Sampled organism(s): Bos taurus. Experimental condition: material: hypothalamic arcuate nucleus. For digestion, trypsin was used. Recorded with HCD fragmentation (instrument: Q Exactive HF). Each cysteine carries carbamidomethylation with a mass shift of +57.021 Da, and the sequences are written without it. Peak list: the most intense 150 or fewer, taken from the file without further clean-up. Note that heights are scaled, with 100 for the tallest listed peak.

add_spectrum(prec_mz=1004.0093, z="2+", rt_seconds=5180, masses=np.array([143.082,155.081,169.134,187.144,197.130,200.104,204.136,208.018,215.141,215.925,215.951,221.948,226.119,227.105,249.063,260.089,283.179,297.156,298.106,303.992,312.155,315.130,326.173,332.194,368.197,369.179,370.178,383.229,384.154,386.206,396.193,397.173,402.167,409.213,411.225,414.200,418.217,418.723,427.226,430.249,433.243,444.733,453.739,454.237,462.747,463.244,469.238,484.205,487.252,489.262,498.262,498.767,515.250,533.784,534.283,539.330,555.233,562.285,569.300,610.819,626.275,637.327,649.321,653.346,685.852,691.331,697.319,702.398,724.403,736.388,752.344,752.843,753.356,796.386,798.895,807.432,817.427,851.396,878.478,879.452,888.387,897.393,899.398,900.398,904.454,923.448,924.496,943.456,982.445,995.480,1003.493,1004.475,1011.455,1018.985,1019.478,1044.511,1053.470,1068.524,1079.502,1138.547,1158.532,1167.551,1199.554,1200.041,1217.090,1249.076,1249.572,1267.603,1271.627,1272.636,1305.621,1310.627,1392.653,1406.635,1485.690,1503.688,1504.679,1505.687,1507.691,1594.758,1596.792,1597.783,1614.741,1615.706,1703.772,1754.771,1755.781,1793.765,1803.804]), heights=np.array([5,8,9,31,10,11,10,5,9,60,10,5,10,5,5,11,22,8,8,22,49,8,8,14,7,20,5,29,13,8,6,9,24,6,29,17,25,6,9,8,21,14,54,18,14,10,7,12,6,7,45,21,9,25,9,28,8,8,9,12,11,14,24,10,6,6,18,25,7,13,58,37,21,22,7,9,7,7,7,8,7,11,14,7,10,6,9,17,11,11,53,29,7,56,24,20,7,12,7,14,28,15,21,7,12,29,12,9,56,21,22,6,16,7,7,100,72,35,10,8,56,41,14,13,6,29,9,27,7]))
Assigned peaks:
169.134 → a2
197.130 → b2
312.155 → b3
383.229 → a4
411.225 → b4
430.249 → y3
637.327 → b6
685.852 → y13^2
736.388 → b7
798.895 → y15^2
995.480 → prec-NH3^2
1271.627 → y12
1272.636 → y12 13C
1596.792 → y15
1597.783 → y15 13C
Best candidate: PVDVPEVPLEGDTASAPWK
Posterior probability: 0.50
Observed mass: 2006.004 Da